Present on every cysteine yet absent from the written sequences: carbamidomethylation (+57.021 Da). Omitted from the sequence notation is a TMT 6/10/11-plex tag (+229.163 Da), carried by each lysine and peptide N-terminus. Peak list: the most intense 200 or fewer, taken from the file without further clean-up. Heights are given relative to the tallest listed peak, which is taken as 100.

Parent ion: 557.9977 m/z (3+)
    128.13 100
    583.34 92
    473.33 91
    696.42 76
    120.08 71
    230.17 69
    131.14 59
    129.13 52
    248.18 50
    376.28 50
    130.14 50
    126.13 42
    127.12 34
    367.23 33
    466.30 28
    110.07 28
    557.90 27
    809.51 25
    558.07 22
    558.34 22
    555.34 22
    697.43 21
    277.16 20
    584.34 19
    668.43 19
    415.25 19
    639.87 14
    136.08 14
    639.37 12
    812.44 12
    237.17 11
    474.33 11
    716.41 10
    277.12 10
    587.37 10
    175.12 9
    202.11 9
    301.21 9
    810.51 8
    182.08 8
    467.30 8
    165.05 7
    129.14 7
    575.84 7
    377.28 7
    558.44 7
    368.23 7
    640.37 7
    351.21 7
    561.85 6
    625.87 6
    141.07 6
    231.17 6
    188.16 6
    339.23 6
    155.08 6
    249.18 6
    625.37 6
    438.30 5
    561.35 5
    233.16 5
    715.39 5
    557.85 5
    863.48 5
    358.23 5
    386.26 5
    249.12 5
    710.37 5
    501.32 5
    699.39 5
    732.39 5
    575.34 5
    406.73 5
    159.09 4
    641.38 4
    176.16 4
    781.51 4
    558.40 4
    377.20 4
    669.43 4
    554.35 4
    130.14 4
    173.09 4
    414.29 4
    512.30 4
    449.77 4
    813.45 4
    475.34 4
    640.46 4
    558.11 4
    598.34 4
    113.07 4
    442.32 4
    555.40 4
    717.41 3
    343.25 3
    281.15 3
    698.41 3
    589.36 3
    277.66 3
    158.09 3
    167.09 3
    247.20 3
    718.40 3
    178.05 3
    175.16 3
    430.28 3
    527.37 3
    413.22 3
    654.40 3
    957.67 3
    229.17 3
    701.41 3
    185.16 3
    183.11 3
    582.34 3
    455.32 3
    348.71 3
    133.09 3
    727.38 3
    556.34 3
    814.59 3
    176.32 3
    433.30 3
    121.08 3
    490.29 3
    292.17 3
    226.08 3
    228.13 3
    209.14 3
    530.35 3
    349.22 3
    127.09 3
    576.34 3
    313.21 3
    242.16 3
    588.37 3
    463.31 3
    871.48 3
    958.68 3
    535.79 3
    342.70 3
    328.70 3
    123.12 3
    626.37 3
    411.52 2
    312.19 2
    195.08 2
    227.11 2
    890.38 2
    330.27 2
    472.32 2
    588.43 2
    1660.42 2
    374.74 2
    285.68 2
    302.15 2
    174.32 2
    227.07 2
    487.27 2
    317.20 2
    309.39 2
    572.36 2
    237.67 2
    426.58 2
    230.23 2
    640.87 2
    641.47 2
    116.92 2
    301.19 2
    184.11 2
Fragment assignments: F immonium at 120.08, F immonium+i at 121.08, reporter at 126.13, internal GP-28 at 127.09, reporter at 127.12, reporter at 128.13, reporter at 129.13, reporter at 129.14, reporter at 130.14, reporter at 130.14, reporter at 131.14, internal GP at 155.08, whole tag at 230.17, whole tag+i at 231.17, y2^2 at 237.17, y2^2+i at 237.67, internal FE-28 at 249.12, internal FE at 277.12, y3-17^2 at 285.68, b1 at 301.21, b2 at 358.23, y1 at 376.28, y1+i at 377.28, b3 at 415.25, y2-18 at 455.32, y2 at 473.33, y2+i at 474.33, b4 at 512.30, a5 at 555.34, a5+i at 556.34, b5 at 583.34, b5+i at 584.34, y3 at 587.37, y3+i at 588.37, a6 at 668.43, a6+i at 669.43, b6 at 696.42, b6+i at 697.43, y4-18 at 698.41, y4-17 at 699.39, y4 at 716.41, y4+i at 717.41, a7 at 781.51, b7 at 809.51, b7+i at 810.51, y5 at 863.48
Likeliest peptide: AGGPALLFENPK
ID confidence: 0.99
Not ruled out: none
Mods: only the fixed ones
Theoretical neutral mass: 1670.9761 Da
Explained intensity: 60%
Observed mass: 1670.971 Da

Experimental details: Enzymatic digestion was performed using trypsin.